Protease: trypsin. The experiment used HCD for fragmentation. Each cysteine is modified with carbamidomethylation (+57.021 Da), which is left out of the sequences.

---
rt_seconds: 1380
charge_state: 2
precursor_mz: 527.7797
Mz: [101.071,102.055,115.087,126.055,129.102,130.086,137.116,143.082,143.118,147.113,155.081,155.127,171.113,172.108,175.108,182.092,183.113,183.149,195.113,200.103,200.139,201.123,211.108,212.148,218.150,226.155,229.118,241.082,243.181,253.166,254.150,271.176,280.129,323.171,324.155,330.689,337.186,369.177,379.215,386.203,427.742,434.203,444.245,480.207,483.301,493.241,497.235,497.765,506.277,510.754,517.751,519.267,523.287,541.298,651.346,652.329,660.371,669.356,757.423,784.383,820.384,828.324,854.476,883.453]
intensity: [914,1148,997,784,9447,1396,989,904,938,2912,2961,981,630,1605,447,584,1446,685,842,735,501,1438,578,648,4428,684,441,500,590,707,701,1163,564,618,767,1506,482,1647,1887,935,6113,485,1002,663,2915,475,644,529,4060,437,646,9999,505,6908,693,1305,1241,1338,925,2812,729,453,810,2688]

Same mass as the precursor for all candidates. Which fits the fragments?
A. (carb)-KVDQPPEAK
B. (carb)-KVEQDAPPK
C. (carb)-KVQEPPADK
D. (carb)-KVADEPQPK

Answer: A, (carb)-KVDQPPEAK.

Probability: 0.99
Marked peaks:
* 519.267 = precursor-NH3 2+
* 129.102 = y1-H2O
* 541.298 = y5
* 218.150 = y2
* 147.113 = y1
* 784.383 = y7
* 883.453 = y8
* 369.177 = b3-NH3
* 172.108 = b1
* 201.123 = y2-NH3
* 130.086 = y1-NH3
* 669.356 = y6
* 652.329 = y6-NH3
* 271.176 = b2
* 102.055 = imm(E)
* 444.245 = y4
* 386.203 = b3
* 101.071 = imm(Q)
* 195.113 = internal PP
* 324.155 = internal PPE
* 820.384 = b7-NH3
* 253.166 = b2-H2O
* 254.150 = b2-NH3
* 651.346 = y6-H2O
* 497.235 = b4-NH3
* 323.171 = internal QPP
* 243.181 = a2
* 523.287 = y5-H2O
* 200.139 = y2-H2O